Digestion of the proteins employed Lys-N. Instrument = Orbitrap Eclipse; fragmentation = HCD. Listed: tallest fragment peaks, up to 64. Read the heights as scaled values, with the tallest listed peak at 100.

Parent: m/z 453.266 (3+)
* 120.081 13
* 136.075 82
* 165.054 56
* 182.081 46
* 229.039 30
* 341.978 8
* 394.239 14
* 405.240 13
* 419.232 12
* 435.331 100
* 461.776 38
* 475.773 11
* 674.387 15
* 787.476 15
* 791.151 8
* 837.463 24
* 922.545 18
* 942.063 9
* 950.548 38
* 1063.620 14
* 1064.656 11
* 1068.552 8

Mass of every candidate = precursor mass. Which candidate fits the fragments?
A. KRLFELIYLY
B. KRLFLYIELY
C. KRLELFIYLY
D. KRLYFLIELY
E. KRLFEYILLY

KRLFEYILLY, option E.

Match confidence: 99%
Fragment assignments:
ion	m/z
Y immonium	136.08
y1	182.08
b7	950.55
b6	837.46
a7	922.55
b5	674.39
b8	1063.62
F immonium	120.08
b6²⁺	419.23
b7²⁺	475.77